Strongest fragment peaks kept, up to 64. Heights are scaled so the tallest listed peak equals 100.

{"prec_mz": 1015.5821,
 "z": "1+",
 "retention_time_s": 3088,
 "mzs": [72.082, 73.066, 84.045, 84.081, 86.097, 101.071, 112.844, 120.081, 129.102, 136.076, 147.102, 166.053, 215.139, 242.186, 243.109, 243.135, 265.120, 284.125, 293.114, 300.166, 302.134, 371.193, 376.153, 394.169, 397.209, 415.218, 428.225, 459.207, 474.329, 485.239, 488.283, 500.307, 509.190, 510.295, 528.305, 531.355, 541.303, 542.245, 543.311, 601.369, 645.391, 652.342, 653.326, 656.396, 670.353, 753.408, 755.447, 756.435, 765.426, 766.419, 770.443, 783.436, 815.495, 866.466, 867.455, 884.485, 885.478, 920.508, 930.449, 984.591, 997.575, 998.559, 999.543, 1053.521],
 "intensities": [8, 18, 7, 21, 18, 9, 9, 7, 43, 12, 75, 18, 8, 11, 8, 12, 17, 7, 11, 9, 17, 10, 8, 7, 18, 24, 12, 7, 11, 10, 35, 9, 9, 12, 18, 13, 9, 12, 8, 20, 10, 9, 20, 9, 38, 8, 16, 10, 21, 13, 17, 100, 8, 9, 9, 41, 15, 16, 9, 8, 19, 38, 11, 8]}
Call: LEQNGKITL [high, 99%]
Modified residues: none | Monoisotopic mass: 1014.5710 Da | Precursor mass error: +3.8 ppm | Matched intensity: 48% | Precursor neutral mass: 1014.575 Da | Residues whose order the peaks leave open: L1-E2
Ion assignments:
mz,ion
84.045,E-H2O immonium
84.081,K-NH3 immonium
86.097,L/I immonium
101.071,Q immonium
215.139,a2
242.186,int KI
243.109,int QN
243.135,b2
300.166,int NGK
371.193,b3
428.225,int QNGK
474.329,y4
485.239,b4
531.355,y5
645.391,y6
652.342,b6-H2O
653.326,b6-NH3
670.353,b6
755.447,y7-H2O
765.426,b7-H2O
766.419,b7-NH3
783.436,b7
867.455,b8-NH3
884.485,b8
885.478,y8-NH3
997.575,prec-H2O
998.559,prec-NH3

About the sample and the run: This one is from Homo sapiens. Sample details: strain: HMy2.C1R transfected with HLA-B*40:02; material: B lymphoblastoid cells; extract: HLA class I-bound peptides (W6/32 immunoaffinity, acid elution). The analysis was done without digesting the sample with a protease. Instrument: Q Exactive; fragmentation: HCD.